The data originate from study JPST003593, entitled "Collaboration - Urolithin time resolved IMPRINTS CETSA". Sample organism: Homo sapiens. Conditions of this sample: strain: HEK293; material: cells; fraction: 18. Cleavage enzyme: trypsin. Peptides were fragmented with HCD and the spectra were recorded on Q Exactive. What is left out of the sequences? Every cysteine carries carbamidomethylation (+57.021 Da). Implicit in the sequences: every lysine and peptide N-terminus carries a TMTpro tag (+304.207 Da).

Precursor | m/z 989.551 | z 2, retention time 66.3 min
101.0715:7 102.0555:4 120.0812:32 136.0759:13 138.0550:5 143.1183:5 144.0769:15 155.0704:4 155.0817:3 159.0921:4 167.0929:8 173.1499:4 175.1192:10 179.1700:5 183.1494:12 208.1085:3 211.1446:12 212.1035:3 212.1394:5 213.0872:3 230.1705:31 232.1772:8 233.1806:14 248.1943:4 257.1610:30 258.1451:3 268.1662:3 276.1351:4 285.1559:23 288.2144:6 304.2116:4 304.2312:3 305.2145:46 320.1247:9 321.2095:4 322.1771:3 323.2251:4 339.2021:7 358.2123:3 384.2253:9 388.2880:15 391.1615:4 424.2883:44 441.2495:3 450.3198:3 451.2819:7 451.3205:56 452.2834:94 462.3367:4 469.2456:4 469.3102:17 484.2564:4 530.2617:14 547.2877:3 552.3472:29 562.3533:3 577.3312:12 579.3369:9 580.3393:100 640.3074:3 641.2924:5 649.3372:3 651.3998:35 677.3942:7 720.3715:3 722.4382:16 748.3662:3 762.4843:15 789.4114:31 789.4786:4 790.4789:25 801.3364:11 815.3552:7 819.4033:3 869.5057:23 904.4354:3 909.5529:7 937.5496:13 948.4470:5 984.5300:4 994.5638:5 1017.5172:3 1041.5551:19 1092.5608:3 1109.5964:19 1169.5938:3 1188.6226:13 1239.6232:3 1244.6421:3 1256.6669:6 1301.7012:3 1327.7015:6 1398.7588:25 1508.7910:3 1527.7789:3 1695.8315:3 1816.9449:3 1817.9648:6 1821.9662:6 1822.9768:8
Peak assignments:
101.0715	immonium Q
102.0555	immonium E
120.0812	immonium F
183.1494	int PL-CO
211.1446	int PL
305.2145	whole tag
320.1247	int FGD
339.2021	int QPL
358.2123	int PLF
391.1615	int GDFA
424.2883	a1
451.3205	y1
452.2834	b1
484.2564	y6-NH3++
530.2617	int PLFGD
552.3472	a2
562.3533	y2-H2O
580.3393	b2
651.3998	y3
677.3942	b3
722.4382	y4
762.4843	a4
790.4789	b4
869.5057	y5
909.5529	a5
937.5496	b5
984.5300	y6
994.5638	b6
1041.5551	y7
1092.5608	b7-NH3
1109.5964	b7
1188.6226	y8
1256.6669	b8
1301.7012	y9
1327.7015	b9
1527.7789	b11
Candidates: {"FQPLFGDFAAEK": "99%"}
Share of listed intensity explained: 60% | Organism: Homo sapiens | Neutral mass: 1977.087 Da | Stretches of unproven order: A10-E11